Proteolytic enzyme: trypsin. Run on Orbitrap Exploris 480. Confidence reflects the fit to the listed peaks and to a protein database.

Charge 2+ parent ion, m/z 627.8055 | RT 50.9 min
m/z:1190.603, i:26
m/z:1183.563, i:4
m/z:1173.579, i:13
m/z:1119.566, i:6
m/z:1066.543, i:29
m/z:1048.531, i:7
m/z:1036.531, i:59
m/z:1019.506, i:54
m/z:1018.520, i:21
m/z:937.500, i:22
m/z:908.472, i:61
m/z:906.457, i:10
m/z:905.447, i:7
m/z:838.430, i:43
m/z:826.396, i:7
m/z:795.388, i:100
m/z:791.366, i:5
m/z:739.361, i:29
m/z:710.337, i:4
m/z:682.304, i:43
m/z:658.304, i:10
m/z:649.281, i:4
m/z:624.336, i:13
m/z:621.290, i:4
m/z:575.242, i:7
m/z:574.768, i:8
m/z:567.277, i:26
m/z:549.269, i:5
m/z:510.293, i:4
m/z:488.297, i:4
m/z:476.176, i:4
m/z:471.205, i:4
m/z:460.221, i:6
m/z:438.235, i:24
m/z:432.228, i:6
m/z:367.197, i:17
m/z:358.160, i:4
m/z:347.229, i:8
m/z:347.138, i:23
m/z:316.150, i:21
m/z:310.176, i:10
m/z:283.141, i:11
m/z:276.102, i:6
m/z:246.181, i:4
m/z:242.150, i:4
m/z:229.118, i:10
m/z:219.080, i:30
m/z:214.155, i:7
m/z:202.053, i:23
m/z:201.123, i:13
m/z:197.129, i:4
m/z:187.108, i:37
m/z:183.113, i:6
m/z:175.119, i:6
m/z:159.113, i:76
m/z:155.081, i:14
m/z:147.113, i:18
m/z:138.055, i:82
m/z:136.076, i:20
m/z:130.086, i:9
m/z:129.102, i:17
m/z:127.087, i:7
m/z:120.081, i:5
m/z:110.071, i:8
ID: AM(+15.99)QILDEAGYK, probability 99%
Modifications: oxidation on M2
Molecular formula: C54H87N13O19S
Intensity explained: 53%
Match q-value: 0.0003
Order taken from the database: none
Identified fragments:
| m/z | ion |
|---|---|
| 147.113 | y1 |
| 310.176 | y2 |
| 367.197 | y3 |
| 438.235 | y4 |
| 567.277 | y5 |
| 682.304 | y6 |
| 795.388 | y7 |
| 908.472 | y8 |
| 1036.531 | y9 |
| 1183.563 | y10 |
| 219.080 | b2 |
| 347.138 | b3 |
| 460.221 | b4 |
| 129.102 | y1-18 |
| 130.086 | y1-17 |
| 549.269 | y5-18 |
| 1018.520 | y9-18 |
| 1019.506 | y9-17 |
| 1119.566 | y10-64 |
| 155.081 | b2-64 |
| 283.141 | b3-64 |
| 432.228 | a4 |
| 201.123 | internal LD-28 |
| 214.155 | internal QI-28 |
| 229.118 | internal LD |
| 242.150 | internal QI |
| 276.102 | internal M(+15.99)Q |
| 358.160 | internal LDE |
| 136.076 | immonium Y |
Probable second peptide in the scan: SVEVVDNYTVK [z=2] - b2 187.108, y2 246.181, b3 316.150, y3 347.229, y4 510.293, y5 624.336, y6 739.361, y7 838.430, y8 937.500, y9 1066.543